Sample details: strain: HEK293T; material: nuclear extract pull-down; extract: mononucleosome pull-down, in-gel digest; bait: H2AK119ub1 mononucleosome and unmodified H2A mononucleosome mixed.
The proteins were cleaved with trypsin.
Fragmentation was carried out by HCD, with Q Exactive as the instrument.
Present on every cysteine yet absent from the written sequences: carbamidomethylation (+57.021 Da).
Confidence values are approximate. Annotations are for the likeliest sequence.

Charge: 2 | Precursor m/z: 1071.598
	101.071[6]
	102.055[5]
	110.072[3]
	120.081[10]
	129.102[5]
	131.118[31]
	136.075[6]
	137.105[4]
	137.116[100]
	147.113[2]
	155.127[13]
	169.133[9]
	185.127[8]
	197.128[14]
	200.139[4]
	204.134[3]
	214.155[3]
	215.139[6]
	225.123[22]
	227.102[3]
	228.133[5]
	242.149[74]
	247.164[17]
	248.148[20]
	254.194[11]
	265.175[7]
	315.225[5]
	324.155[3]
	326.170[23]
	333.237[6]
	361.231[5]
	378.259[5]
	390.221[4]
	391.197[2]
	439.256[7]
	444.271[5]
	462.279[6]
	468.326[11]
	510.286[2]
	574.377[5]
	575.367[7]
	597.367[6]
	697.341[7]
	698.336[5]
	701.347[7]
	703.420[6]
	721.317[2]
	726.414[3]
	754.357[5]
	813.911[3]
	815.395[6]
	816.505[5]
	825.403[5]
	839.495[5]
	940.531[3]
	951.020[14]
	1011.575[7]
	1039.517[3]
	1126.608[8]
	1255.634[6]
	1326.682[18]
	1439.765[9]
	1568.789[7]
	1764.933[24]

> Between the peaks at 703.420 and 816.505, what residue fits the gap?
The interval measures 113.085 and matches leucine or isoleucine (L/I), residue mass 113.084.

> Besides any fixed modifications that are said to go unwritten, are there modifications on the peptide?
Yes. To report: a heavy SILAC label on K3 and a heavy SILAC label on K19.

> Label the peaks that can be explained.
155.13 is y1; 254.19 is y2; 468.33 is y4; 597.37 is y5; 726.41 is y6; 839.50 is y7; 940.53 is y8; 1011.58 is y9; 1126.61 is y10; 1255.63 is y11; 1326.68 is y12; 1439.77 is y13; 1568.79 is y14; 1764.93 is y16; 951.02 is y17(2+); 242.15 is b2; 378.26 is b3; 574.38 is b5; 703.42 is b6; 816.51 is b7; 137.12 is y1-18; 225.12 is b2-17; 361.23 is b3-17; 214.16 is a2; 169.13 is internal PV-28; 185.13 is internal IA; 197.13 is internal PV; 215.14 is internal TL; 265.18 is internal QK[+8.0142]; 326.17 is internal PVE; 333.24 is internal K[+8.0142]PV; 439.26 is internal PVEI; 462.28 is internal K[+8.0142]PVE; 510.29 is internal PVEIA; 101.07 is Q immonium; 102.06 is E immonium

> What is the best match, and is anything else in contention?
LQK[+8.0142]PVEIAEDATLEETLVK[+8.0142], high, 99%

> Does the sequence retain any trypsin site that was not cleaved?
No site was missed.